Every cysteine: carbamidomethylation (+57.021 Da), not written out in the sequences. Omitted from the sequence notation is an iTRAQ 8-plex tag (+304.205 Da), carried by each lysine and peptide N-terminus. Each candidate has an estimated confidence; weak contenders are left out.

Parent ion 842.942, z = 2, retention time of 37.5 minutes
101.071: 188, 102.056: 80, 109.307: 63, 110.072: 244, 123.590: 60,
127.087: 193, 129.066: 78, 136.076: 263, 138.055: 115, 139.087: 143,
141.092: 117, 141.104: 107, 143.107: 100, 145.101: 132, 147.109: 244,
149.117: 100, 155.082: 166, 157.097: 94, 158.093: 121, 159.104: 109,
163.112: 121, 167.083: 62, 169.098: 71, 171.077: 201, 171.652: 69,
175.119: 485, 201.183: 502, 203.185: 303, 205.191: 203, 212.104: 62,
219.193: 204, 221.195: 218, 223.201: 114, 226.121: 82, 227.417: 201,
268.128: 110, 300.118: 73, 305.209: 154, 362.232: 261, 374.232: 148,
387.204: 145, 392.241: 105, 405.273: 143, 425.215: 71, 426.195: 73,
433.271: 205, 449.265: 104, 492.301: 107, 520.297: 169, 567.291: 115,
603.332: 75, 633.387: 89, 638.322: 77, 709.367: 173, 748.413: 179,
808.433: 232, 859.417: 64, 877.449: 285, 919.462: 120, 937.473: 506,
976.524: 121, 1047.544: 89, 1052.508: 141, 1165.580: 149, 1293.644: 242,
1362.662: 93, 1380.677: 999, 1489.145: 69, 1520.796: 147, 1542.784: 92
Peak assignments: y1 = 175.119; y4 = 567.291; y5 = 638.322; y6 = 709.367; y7 = 808.433; y8 = 937.473; y9 = 1052.508; y10 = 1165.580; y12 = 1293.644; b1 = 392.241; b2 = 449.265; b3 = 520.297; b4 = 633.387; b5 = 748.413; b6 = 877.449; b7 = 976.524; b8 = 1047.544; y1-NH3 = 158.093; y3-NH3 = 387.204; y8-H2O = 919.462; a3 = 492.301; Q immonium = 101.071; E immonium = 102.056; Y immonium = 136.076
Proposed peptide: SGALDEVAAYQTR
Probability: 0.99
Other possibilities: none
Modifications: only the fixed ones; Formula: C65[13C]7H117N20[15N]O25; Intensity explained: 37%; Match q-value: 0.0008; Protein match: Androgen receptor (AR, A0A452FJ75); Species: Capra hircus

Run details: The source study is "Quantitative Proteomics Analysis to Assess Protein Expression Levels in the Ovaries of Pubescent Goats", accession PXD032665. Sample from Capra hircus. Conditions of this sample: strain: Anhui white goat; material: ovary; itraq mix: prepubertal and pubertal ovaries. Proteins were subjected to digestion with trypsin. Instrument for these spectra: Q Exactive HF.